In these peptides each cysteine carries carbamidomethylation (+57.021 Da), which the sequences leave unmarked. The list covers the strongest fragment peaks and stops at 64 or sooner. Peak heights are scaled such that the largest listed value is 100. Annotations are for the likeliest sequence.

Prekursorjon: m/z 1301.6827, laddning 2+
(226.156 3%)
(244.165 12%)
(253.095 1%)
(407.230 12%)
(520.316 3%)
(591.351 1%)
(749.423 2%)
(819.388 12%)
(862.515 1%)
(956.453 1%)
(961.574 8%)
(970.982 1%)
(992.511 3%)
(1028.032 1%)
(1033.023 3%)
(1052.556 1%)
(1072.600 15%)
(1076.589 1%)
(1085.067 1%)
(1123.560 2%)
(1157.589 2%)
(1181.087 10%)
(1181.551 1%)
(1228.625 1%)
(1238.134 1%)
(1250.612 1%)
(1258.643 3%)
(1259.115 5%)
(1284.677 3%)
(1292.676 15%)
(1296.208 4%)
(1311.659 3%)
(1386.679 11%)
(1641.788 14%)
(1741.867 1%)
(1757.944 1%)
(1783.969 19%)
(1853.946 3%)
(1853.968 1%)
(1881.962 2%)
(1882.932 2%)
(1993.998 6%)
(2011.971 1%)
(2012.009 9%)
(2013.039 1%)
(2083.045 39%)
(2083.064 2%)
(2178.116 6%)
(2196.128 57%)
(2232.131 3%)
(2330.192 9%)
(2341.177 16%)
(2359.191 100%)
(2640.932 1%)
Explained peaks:
y2 +PK 244.165
y3 +Y 407.230
y4 +L 520.316
y5 +A 591.351
y7 +SA 749.423
y9 +VL 961.574
y10 +D 1076.589
y16 1783.969
y20 2232.131
y21²⁺ +E 1181.087
b7 819.388
b8 +H 956.453
b14 1641.788
b16 +VL 1853.946
b17²⁺ +S 970.982
b18 +A 2012.009
b19 +A 2083.045
b20 +L 2196.128
b21 +Y 2359.191
b22²⁺ +P 1228.625
y2-H2O 226.156
y17-NH3 1881.962
b18-H2O 1993.998
b19-H2O²⁺ 1033.023
b20-H2O 2178.116
b21-H2O 2341.177
parent-H2O²⁺ 1292.676
DH internal 253.095
Peptide matches:
  LKEEFGDHSIRDVDVLSAALYPK (prob. 0.99)
PTMs: none; Molecular formula: C117H184N30O37; Calculated mass: 2601.3439 Da; Share of listed intensity explained: 82%; Bond coverage: 13 of 22; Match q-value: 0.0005; Stretches of unproven order: L1-K2, E4-D7, S9-V13, V15-L16

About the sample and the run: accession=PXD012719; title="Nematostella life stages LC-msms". Biological source: Nematostella vectensis. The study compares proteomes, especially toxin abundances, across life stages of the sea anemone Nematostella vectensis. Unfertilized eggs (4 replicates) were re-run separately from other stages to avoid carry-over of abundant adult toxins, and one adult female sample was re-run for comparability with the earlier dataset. The digestion used trypsin. These spectra were measured on Q Exactive. Note that fragments of known charge are reported as if singly charged.